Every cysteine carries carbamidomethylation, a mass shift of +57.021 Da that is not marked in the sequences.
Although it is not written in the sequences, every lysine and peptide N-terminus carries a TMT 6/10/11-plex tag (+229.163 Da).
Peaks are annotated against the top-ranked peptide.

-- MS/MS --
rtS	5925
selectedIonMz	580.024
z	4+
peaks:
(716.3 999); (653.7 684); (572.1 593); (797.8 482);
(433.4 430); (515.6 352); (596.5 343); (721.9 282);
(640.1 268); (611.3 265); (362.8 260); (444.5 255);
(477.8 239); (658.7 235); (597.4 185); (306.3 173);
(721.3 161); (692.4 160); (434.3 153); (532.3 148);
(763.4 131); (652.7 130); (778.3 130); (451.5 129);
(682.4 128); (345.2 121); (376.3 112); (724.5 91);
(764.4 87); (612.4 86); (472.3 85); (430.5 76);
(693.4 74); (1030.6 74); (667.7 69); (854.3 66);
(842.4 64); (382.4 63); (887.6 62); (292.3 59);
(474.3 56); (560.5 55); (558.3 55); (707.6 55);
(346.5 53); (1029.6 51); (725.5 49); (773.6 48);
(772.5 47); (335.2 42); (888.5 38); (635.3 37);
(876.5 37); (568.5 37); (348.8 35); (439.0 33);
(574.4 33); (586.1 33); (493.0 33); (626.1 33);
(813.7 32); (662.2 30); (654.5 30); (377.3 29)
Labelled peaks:
y2+	335.2
y3+	472.3
y4+	635.3
y5+	692.4
y6+	763.4
y7+	876.5
y9++	586.1
y11++	716.3
y11+++	477.8
y12++	797.8
y12+++	532.3
b1+	345.2
b2+	474.3
b3+	611.3
b3++	306.3
b4+	724.5
b4++	362.8
b5+	887.6
b5++	444.5
b7++	574.4
b8++	640.1
b9++	721.3
b10++	778.3
b11++	813.7
b3+ isotope	612.4
y5+ isotope	693.4
b4+ isotope	725.5
b5+ isotope	888.5
Suggested sequence: DEHIYPYMYLAGYHCR
Probability correct: 0.99
Theoretical neutral mass: 2316.0659 Da
Explained intensity: 48%
Backbone bonds with an ion: 13 of 15
From protein: Menin (MEN1, O00255)
Position in protein: 315-330
Protein's organism: Homo sapiens
Residues the ladder does not order: P6-Y7, C15-R16

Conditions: Organism: Homo sapiens. Proteins were proteolysed with trypsin. Tandem mass spectra were obtained on Orbitrap Fusion Lumos by means of CID fragmentation. Low-resolution MS/MS; allow 0.5 m/z on fragment masses.